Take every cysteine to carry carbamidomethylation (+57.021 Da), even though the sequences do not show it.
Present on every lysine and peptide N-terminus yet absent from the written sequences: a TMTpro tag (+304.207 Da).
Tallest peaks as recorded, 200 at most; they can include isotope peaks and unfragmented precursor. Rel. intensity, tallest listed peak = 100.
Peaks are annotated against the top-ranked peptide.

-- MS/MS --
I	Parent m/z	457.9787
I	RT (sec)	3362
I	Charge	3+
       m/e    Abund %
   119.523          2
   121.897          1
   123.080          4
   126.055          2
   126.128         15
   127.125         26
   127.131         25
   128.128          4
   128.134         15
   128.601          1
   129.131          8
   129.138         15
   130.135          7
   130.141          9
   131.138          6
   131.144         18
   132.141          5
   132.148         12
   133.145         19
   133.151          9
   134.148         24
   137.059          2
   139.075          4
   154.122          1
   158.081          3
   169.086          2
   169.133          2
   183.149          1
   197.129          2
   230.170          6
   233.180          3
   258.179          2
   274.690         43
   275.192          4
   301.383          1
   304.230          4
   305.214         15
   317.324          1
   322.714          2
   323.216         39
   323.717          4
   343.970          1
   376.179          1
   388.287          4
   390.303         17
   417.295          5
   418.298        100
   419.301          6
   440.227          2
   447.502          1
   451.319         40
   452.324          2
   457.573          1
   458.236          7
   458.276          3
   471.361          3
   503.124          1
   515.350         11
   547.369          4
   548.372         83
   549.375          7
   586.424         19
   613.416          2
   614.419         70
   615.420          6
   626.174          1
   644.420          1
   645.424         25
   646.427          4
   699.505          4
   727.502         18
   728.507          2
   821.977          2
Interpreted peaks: 451.319: y1 +K, 548.372: y2 +P, 274.690: y2(2+), 645.424: y3 +P, 323.216: y3(2+), 418.298: b1 +L, 515.350: b2 +P, 614.419: b3 +V, 727.502: b4 +L, 390.303: a1, 586.424: a3, 699.505: a4, 169.133: int. PV-CO, 197.129: int. PV, 305.214: whole tag, 126.128: reporter, 127.125: reporter, 127.131: reporter, 128.128: reporter, 128.134: reporter, 129.131: reporter, 129.138: reporter, 130.135: reporter, 130.141: reporter, 131.138: reporter, 131.144: reporter, 132.141: reporter, 132.148: reporter, 133.145: reporter, 133.151: reporter, 134.148: reporter, 275.192: y2(2+) M+1, 323.717: y3(2+) M+1, 419.301: b1 M+1, 452.324: y1 M+1, 549.375: y2 M+1, 615.420: b3 M+1, 646.427: y3 M+1, 728.507: b4 M+1
ID: LPVLPPK (99%)
Modified residues: only the fixed ones
Mass error: -0.3 ppm
Cleavages seen: 6 of 6
Species: Homo sapiens
Measured neutral mass: 1370.914 Da

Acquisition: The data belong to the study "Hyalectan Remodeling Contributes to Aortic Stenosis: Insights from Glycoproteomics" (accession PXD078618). The sample comes from Homo sapiens. Recorded for this sample: material: aortic valve leaflet; extract: guanidine HCl extract, glycopeptide enriched (HILIC-Z); multiplexed groups: control valve, noncalcified and calcified regions of diseased valve, pooled reference. Cleaved with trypsin. Measured on Orbitrap Ascend (HCD).